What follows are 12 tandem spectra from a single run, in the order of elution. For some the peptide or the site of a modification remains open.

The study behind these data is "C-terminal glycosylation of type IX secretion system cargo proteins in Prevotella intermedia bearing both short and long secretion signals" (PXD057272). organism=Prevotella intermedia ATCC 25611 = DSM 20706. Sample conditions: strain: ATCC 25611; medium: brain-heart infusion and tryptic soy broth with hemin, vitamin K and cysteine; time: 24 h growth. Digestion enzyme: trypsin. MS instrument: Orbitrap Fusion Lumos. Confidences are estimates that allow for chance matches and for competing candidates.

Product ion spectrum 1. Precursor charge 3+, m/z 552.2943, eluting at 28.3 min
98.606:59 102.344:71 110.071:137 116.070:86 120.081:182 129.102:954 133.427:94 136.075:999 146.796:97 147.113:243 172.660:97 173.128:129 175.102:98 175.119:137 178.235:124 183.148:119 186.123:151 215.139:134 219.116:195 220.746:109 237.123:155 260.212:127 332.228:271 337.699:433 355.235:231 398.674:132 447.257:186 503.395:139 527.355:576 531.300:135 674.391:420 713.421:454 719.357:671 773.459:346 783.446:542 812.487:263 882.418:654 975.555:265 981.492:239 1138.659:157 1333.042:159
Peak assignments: 147.113: y1, 332.228: y3, 447.257: y4, 719.357: y6, 882.418: y7, 981.492: y8, 527.355: b5, 674.391: b6, 337.699: b6++, 773.459: b7, 129.102: y1-H2O, 186.123: internal GK, 136.075: immonium Y
ID: KLSVVM(+15.99)VYE(+14.02)EDGKK
Confidence in the match: about even, 45%
Not ruled out: KLSVVM(+15.99)VYEE(+14.02)DGKK, about even, 45%

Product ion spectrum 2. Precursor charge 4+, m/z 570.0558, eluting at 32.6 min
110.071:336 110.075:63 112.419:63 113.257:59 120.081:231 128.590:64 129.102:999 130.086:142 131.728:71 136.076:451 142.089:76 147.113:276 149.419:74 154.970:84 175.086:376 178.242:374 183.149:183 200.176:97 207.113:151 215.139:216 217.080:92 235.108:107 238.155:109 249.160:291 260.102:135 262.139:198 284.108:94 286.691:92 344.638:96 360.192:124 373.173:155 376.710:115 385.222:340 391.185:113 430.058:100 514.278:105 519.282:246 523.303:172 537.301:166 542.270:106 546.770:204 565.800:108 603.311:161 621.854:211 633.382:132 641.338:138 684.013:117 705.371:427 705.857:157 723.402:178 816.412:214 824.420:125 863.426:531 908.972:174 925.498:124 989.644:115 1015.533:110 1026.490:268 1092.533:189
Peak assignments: 147.113: y1, 262.139: y2, 391.185: y3, 519.282: y4, 705.371: y6, 1092.533: y9, 546.770: y9++, 603.311: y10++, 684.013: y18+++, 385.222: b7++, 621.854: b12++, 129.102: y1-H2O, 130.086: y1-NH3, 373.173: y3-H2O, 816.412: y7-NH3, 376.710: b7-NH3++, 200.176: a2, 565.800: precursor-NH3++++, 110.071: immonium H, 120.081: immonium F
ID: KVSFVAHVGFLGW(+15.99)QSVKEDK
Confidence in the match: more likely than not, 75%

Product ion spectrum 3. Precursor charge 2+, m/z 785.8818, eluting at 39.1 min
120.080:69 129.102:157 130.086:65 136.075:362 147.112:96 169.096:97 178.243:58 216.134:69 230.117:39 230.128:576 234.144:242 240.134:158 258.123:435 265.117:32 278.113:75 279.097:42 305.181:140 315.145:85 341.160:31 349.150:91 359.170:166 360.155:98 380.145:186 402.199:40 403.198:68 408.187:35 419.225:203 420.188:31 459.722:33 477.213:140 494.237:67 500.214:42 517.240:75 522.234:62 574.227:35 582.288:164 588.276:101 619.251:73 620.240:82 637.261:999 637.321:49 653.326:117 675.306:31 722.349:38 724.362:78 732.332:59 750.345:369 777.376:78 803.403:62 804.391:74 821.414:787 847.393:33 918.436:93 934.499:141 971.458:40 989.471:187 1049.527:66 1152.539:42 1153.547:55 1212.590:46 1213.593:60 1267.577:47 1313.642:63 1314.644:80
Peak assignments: 147.112: y1, 234.144: y2, 305.181: y3, 419.225: y4, 582.288: y5, 653.326: y6, 724.362: y7, 821.414: y8, 934.499: y9, 1049.527: y10, 1212.590: y11, 359.170: b3, 522.234: b4, 637.261: b5, 750.345: b6, 847.393: b7, 918.436: b8, 989.471: b9, 1152.539: b10, 129.102: y1-H2O, 130.086: y1-NH3, 216.134: y2-H2O, 402.199: y4-NH3, 803.403: y8-H2O, 804.391: y8-NH3, 258.123: b2-H2O, 341.160: b3-H2O, 619.251: b5-H2O, 620.240: b5-NH3, 732.332: b6-H2O, 971.458: b9-H2O, 494.237: a4, 722.349: a6, 169.096: internal PA, 240.134: internal PAA, 278.113: internal YN, 279.097: internal YD, 349.150: internal AYN, 403.198: internal PAAY, 420.188: internal AAYN, 517.240: internal PAAYN, 588.276: internal PAAYNA, 120.080: immonium F, 136.075: immonium Y, 1153.547: b10 13C, 1213.593: y11 13C
ID: QFT(-18.01)YDIPAAYNASK
Confidence in the match: less likely, 35%

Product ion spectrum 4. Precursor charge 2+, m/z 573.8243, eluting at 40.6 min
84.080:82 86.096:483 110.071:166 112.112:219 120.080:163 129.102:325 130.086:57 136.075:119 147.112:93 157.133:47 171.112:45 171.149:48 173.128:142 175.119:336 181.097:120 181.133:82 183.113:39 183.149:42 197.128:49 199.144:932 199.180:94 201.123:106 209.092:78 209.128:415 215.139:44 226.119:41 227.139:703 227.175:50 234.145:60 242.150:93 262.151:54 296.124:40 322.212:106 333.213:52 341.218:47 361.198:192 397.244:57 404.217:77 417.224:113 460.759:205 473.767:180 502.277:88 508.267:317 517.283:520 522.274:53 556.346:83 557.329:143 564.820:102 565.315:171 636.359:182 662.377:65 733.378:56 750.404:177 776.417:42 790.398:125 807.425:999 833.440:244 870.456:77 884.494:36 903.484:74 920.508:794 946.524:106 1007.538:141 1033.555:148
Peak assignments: 175.119: y1, 361.198: y2, 508.267: y3, 636.359: y4, 750.404: y5, 807.425: y6, 404.217: y6++, 920.508: y7, 460.759: y7++, 1007.538: y8, 227.139: b2, 397.244: b4, 733.378: y5-NH3, 790.398: y6-NH3, 903.484: y7-NH3, 209.128: b2-H2O, 322.212: b3-H2O, 112.112: a1, 199.144: a2, 564.820: precursor-H2O++, 565.315: precursor-NH3++, 171.112: internal LG, 173.128: internal SL-CO, 183.113: internal SL-H2O, 201.123: internal SL, 84.080: immonium K-NH3, 86.096: immonium L/I, 120.080: immonium F
ID: (+26.02)-LSLGNKFWR
Confidence in the match: about even, 40%

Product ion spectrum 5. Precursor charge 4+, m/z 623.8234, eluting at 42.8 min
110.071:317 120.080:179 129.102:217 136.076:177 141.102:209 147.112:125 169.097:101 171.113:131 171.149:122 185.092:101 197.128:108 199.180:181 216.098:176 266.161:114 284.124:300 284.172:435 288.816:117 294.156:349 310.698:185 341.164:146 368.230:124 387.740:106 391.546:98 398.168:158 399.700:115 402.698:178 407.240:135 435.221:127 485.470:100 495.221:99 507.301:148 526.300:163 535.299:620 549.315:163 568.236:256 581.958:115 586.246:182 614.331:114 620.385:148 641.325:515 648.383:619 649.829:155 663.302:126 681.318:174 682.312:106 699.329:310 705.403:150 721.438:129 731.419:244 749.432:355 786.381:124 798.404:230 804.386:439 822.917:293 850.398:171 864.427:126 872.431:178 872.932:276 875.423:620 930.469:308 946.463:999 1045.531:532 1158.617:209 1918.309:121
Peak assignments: no ion series assigned
ID: no reliable match

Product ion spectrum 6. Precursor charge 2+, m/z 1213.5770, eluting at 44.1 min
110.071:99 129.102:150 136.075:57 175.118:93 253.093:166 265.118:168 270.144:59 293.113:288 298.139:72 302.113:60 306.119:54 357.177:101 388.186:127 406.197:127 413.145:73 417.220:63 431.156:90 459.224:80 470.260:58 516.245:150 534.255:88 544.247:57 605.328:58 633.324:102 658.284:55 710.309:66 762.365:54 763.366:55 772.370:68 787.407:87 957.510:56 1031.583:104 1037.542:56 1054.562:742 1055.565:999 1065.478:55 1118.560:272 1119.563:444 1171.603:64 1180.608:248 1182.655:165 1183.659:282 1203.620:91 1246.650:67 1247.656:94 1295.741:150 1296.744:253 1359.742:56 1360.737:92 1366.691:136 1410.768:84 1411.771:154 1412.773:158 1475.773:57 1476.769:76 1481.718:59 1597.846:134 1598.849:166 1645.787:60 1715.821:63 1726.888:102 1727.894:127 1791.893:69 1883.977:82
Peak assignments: 175.118: y1, 1031.583: y10, 1203.620: y12, 1366.691: y13, 1481.718: y14, 1715.821: y16, 253.093: b2, 710.309: b7, 306.119: b3-H2O, 110.071: immonium H, 136.075: immonium Y
ID: HDASGLEAYDYGDNTSTGLGLLR selected as M+1
Confidence in the match: highly likely, 90%
Order not shown by the fragments: H1-D2, A3-E7, A8-Y9, G12-D13, N14-L22

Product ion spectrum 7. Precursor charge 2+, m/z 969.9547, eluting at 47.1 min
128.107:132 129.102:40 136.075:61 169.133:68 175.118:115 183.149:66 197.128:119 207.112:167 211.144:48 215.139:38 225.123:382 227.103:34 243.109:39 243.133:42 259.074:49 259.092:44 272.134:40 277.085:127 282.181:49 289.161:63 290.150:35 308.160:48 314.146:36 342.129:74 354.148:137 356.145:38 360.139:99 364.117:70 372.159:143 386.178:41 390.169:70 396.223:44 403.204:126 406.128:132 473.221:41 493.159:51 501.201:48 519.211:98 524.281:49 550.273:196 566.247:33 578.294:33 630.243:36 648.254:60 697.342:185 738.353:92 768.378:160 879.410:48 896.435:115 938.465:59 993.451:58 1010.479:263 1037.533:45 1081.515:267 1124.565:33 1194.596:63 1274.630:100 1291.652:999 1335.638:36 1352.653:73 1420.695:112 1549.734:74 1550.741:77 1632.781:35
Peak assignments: 175.118: y1, 289.161: y2, 403.204: y3, 550.273: y4, 697.342: y5, 768.378: y6, 896.435: y7, 1010.479: y8, 1081.515: y9, 1194.596: y10, 1291.652: y11, 1420.695: y12, 1549.734: y13, 243.133: b2, 390.169: b3, 519.211: b4, 648.254: b5, 272.134: y2-NH3, 386.178: y3-NH3, 879.410: y7-NH3, 993.451: y8-NH3, 1274.630: y11-NH3, 1632.781: y14-CH4SO, 225.123: b2-H2O, 372.159: b3-H2O, 501.201: b4-H2O, 630.243: b5-H2O, 128.107: a1, 215.139: a2, 183.149: internal PL-CO, 211.144: internal PL, 227.103: internal EP, 243.109: internal NQ, 259.074: internal M(+15.99)E-H2O, 259.092: internal EE, 277.085: internal M(+15.99)E, 282.181: internal PLA, 314.146: internal ANQ, 356.145: internal EEP, 364.117: internal SM(+15.99)E, 396.223: internal PLAN, 406.128: internal M(+15.99)EE, 493.159: internal SM(+15.99)EE, 524.281: internal PLANQ, 1550.741: y13 13C
ID: (+42.01)-ISM(+15.99)EEPLANQAFFNNR
Confidence in the match: more likely than not, 80%

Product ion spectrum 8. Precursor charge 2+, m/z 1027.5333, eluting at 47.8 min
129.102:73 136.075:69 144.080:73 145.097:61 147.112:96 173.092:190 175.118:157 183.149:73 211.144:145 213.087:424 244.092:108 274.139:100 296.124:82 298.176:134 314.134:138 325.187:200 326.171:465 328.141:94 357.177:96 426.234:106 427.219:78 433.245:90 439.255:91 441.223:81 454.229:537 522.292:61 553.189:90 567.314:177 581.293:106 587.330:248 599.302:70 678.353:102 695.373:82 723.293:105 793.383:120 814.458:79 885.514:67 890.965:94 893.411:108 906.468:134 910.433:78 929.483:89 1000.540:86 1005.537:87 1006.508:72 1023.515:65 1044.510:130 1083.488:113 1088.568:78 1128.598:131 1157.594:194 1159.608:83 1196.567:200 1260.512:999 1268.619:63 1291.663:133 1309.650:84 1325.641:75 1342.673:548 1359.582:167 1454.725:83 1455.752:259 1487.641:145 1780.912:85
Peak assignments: 147.112: y1, 587.330: y4, 814.458: y6, 929.483: y7, 1044.510: y8, 1157.594: y9, 1342.673: y11, 1455.752: y12, 1780.912: y15, 890.965: y15++, 173.092: b2, 274.139: b3, 599.302: b6, 129.102: y1-H2O, 433.245: y3-NH3, 1268.619: y10-NH3, 1325.641: y11-NH3, 581.293: b6-H2O, 145.097: a2, 296.124: internal TPD-H2O, 314.134: internal TPD, 326.171: internal PDI, 357.177: internal QLD, 427.219: internal TPDI, 439.255: internal PDII, 441.223: internal IHW(+3.99)
ID: TATPDIIGQLDDNIHW(+3.99)IK
Confidence in the match: highly likely, 85%
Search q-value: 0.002 | Order not shown by the fragments: T1-A2, P4-I6, G8-Q9, N13-I14, H15-I17

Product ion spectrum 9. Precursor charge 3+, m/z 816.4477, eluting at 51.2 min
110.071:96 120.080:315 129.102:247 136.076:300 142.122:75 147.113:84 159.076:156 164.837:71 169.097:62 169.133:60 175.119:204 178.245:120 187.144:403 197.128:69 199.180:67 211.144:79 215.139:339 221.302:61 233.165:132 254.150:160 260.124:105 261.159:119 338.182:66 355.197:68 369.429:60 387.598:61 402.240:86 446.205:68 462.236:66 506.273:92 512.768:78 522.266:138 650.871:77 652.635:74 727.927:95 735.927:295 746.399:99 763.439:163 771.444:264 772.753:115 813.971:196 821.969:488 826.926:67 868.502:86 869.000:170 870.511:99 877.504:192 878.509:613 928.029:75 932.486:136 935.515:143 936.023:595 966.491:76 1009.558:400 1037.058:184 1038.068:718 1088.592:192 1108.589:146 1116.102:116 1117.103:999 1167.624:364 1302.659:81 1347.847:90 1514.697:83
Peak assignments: 175.119: y1, 522.266: y4, 932.486: y8, 1088.592: y9, 650.871: y11++, 735.927: y13++, 771.444: y14++, 821.969: y15++, 878.509: y16++, 936.023: y17++, 1009.558: y18++, 1038.068: y19++, 1117.103: y21++, 1167.624: y22++, 215.139: b2, 1108.589: y21-NH3++, 197.128: b2-H2O, 254.150: b3-H2O, 355.197: b4-H2O, 187.144: a2, 159.076: internal TG, 169.097: internal PA, 260.124: internal TGT, 120.080: immonium F
ID: ITGTGFDLTAGIIVRPALESP(+15.99)FR
Confidence in the match: about even, 45%
Not ruled out: ITGTGFDLTAGIIVRP(+15.99)ALESPFR, less likely, 20%

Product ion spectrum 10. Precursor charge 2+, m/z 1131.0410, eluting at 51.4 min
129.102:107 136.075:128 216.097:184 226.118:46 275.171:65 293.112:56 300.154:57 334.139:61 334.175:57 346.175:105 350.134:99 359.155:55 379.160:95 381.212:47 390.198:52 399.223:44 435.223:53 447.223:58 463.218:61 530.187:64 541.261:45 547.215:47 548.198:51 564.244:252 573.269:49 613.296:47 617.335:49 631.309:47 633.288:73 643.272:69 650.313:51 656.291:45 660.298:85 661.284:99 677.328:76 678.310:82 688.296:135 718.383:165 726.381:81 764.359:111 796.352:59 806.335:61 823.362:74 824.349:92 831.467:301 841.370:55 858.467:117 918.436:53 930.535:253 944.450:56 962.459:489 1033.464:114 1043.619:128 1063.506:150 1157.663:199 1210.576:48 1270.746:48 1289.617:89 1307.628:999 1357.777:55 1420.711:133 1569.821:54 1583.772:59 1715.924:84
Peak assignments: 275.171: y3, 390.198: y4, 962.459: y9, 1063.506: y10, 1210.576: y11, 1307.628: y12, 1420.711: y13, 1583.772: y14, 216.097: b2, 379.160: b3, 678.310: b6, 841.370: b7, 129.102: y1-H2O, 944.450: y9-H2O, 1289.617: y12-H2O, 547.215: b5-H2O, 548.198: b5-NH3, 660.298: b6-H2O, 661.284: b6-NH3, 823.362: b7-H2O, 824.349: b7-NH3, 650.313: a6, 293.112: internal YE, 300.154: internal EGL, 334.175: internal GLY, 346.175: internal PFT, 350.134: internal YEG, 463.218: internal YEGL, 573.269: internal PSSIM(+57.02), 688.296: internal PSSIM(+57.02)D, 136.075: immonium Y
ID: TNYEGLYIPFTPSSIM(+57.02)DGAK
Confidence in the match: about even, 60%
Not ruled out: TNYEGLYIPFTPSSIMD(+57.02)GAK, less likely, 10%

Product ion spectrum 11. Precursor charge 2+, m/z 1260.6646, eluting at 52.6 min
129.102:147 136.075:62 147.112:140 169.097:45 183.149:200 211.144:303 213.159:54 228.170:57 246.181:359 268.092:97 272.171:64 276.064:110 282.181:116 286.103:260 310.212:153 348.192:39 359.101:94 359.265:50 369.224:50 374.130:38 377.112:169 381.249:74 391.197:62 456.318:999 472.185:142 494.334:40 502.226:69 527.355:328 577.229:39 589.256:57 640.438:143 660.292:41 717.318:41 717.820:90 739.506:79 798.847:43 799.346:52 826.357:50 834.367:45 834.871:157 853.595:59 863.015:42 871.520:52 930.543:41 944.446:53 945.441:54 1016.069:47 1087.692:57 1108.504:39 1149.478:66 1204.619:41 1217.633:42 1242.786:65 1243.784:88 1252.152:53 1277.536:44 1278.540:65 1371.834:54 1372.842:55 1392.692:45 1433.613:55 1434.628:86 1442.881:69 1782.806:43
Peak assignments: 147.112: y1, 246.181: y2, 359.265: y3, 456.318: y4, 527.355: y5, 640.438: y6, 739.506: y7, 1242.786: y12, 276.064: b2, 377.112: b3, 577.229: b5, 1149.478: b11, 1277.536: b12, 717.318: b14++, 798.847: b15++, 834.367: b16++, 129.102: y1-H2O, 228.170: y2-H2O, 359.101: b3-H2O, 472.185: b4-H2O, 169.097: internal AP, 183.149: internal PI-CO, 211.144: internal PI, 213.159: internal LV, 282.181: internal IAP, 310.212: internal PIV, 348.192: internal YAL, 374.130: internal SN(+0.98)GN, 381.249: internal VIAP, 391.197: internal GVYA, 136.075: immonium Y, 717.820: b14++ 13C, 799.346: b15++ 13C, 834.871: b16++ 13C, 1243.784: y12 13C, 1278.540: b12 13C
ID: DC(+57.02)TLSSN(+0.98)GNKAQGVYALVIAPIVK selected as M+1
Confidence in the match: about even, 45%
Not ruled out: DC(+57.02)TLSSNGN(+0.98)KAQGVYALVIAPIVK selected as M+1, less likely, 25%; DC(+57.02)TLSSNGNKAQ(+0.98)GVYALVIAPIVK selected as M+1, less likely, 20%

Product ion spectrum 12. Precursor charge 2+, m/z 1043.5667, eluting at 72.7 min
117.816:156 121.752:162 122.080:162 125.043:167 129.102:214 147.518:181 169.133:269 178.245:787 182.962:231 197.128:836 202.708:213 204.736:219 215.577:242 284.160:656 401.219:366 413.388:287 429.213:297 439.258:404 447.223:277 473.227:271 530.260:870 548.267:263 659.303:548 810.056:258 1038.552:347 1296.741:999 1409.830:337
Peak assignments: 1296.741: y11, 1409.830: y12, 197.128: b2, 284.160: b3, 447.223: b4, 548.267: b5, 129.102: y1-H2O, 429.213: b4-H2O, 530.260: b5-H2O, 659.303: b6-H2O, 169.133: a2, 439.258: internal IPEV
ID: (+26.02)-VASYTEIPEVIDQLLEIK
Confidence in the match: about even, 40%